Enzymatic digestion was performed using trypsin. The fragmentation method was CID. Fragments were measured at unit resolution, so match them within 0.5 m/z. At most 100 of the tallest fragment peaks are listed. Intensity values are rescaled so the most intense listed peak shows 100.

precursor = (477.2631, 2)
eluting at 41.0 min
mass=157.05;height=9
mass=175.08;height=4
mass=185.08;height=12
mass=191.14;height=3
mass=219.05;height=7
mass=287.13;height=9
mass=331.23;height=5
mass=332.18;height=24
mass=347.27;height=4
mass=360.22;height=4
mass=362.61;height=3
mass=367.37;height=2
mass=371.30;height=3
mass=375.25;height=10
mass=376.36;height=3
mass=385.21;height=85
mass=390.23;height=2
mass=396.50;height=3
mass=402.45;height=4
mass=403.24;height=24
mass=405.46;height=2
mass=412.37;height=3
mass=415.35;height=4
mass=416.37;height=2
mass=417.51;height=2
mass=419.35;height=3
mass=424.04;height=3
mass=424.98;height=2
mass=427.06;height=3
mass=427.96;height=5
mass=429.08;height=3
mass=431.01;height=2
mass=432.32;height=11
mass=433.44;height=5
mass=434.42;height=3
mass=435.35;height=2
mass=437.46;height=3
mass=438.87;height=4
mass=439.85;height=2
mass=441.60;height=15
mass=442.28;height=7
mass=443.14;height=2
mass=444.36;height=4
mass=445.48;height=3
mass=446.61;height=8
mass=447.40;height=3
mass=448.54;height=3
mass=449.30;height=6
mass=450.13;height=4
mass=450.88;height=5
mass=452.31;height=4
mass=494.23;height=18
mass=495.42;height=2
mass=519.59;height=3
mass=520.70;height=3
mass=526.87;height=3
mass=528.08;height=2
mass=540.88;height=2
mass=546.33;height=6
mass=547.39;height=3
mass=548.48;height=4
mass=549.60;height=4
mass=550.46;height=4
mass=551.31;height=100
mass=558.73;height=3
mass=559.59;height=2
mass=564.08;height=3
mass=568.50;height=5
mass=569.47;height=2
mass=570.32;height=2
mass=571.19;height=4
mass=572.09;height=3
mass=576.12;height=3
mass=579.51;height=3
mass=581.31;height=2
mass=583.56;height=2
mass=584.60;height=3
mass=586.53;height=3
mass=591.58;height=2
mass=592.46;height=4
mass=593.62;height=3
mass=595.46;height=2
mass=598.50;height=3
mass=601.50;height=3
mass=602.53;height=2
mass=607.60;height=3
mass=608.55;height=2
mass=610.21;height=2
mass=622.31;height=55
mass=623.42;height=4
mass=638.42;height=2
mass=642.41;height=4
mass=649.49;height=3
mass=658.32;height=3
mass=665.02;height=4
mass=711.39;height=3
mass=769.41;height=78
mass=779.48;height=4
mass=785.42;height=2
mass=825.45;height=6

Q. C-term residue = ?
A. That is arginine (R).

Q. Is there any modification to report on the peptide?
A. Yes, it carries formylation on K7.

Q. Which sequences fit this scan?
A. AIFAGYK[Formyl]R
Confidence: fairly high, 90%

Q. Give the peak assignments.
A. 157.05 is a2 or y1-H2O; 175.08 is y1; 185.08 is b2; 331.23 is y2; 332.18 is b3; 375.25 is a4; 385.21 is y6 2+ or b4-H2O; 403.24 is b4; 432.32 is a5; 441.60 is y7 2+; 494.23 is y3; 495.42 is y3 M+1; 551.31 is y4; 622.31 is y5; 769.41 is y6; 779.48 is b7

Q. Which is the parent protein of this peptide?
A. Large ribosomal subunit protein eL33 (Rpl35a, O55142, Mus musculus), residues 9 to 16 (other genes whose proteins hold it: 8).

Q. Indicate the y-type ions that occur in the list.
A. y1, y2, y3, y4, y5, y6 and y7.

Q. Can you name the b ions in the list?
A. b2, b3, b4 and b7.